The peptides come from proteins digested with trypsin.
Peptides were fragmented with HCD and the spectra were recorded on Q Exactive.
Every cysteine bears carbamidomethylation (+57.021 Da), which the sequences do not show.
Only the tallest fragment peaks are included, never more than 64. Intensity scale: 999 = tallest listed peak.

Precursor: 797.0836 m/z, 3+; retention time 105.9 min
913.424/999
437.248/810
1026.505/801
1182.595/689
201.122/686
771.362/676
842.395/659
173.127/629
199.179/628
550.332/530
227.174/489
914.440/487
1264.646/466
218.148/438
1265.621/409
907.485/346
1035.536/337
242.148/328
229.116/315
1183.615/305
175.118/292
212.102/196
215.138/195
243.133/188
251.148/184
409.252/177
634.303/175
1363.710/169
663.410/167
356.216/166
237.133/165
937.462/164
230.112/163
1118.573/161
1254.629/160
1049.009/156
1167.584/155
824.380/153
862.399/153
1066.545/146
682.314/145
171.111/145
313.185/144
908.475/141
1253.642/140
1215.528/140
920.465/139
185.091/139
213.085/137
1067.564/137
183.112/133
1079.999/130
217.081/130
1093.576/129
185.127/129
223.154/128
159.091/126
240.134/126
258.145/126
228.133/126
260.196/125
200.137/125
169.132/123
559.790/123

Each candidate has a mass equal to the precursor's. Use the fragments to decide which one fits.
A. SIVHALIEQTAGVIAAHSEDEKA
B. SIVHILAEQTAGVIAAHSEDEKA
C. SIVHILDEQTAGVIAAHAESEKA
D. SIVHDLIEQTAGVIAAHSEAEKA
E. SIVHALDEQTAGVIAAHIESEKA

C = SIVHILDEQTAGVIAAHAESEKA. How many b and y ions does each candidate match? 3 for A, 6 for B, 17 for C, 14 for D and 3 for E.

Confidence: secure, 99%
Peak identities: {"a2": 173.13, "b2-H2O": 183.11, "internal IA": 185.13, "internal IL-CO": 199.18, "y2-H2O": 200.14, "b2": 201.12, "internal QT-H2O": 212.10, "internal ES": 217.08, "y2": 218.15, "internal HI-CO": 223.15, "internal IL": 227.17, "internal AGV": 228.13, "internal LD": 229.12, "internal QT": 230.11, "internal VH": 237.13, "internal EK-H2O": 240.13, "internal HI": 251.15, "internal EK": 258.15, "a4": 409.25, "b4": 437.25, "b5": 550.33, "b10-H2O 2+": 559.79, "y6": 634.30, "b6": 663.41, "y7": 771.36, "y8-H2O": 824.38, "y8": 842.40, "b8": 907.49, "y9": 913.42, "y18 2+": 920.47, "y10": 1026.51, "b9": 1035.54, "b10-H2O": 1118.57, "y12": 1182.60, "y13": 1253.64, "b12": 1264.65, "b13": 1363.71}